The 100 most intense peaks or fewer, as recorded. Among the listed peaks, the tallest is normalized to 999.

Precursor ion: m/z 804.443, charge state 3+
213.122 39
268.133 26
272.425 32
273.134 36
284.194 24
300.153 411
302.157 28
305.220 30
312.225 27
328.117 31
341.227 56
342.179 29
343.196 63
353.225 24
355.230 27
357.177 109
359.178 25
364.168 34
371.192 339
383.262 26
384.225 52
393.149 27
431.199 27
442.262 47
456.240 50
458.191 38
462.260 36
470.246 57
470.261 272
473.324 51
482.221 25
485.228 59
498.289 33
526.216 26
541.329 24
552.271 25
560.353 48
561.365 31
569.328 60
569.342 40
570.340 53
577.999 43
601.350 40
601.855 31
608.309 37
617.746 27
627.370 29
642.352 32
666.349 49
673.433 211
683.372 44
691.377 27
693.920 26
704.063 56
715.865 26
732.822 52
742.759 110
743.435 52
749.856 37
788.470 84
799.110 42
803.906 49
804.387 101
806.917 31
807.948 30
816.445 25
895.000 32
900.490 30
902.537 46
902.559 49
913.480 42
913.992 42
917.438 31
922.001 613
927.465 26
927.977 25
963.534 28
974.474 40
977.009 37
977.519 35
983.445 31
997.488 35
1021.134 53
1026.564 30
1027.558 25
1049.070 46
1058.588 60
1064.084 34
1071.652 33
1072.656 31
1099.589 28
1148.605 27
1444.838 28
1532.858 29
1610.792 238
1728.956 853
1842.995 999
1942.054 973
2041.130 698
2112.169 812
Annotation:
mz,ion
300.153,b3
343.196,a4
371.192,b4
384.225,int AVVN
470.261,b5
473.324,y4
560.353,y5
569.328,b6
666.349,b7-17
673.433,y6
683.372,b7
788.470,y7
807.948,y16-17^2
816.445,y16^2
913.480,y18-17^2
922.001,y18^2
1071.652,y10
1072.656,y10 M+1
1728.956,y17
1842.995,y18
1942.054,y19
2041.130,y20
2112.169,y21
Possible sequences: {"DAIAVVNPTSGSVEGILDLSGLRK": "high"}
Mods: none; Elemental formula: C104H179N29O36; Theoretical neutral mass: 2410.3068 Da; Share of listed intensity explained: 68%; Backbone bonds with an ion: 11 of 23; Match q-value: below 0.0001; Neutral mass: 2410.307 Da; Stretches of unproven order: D1-I3, T9-E14, G15-L17, G21-K24

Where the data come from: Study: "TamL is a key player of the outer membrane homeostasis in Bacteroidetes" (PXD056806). The sample comes from Flavobacterium johnsoniae. Sample conditions: medium: CYE medium. The enzyme used for digestion was trypsin. Instrument | timsTOF Pro.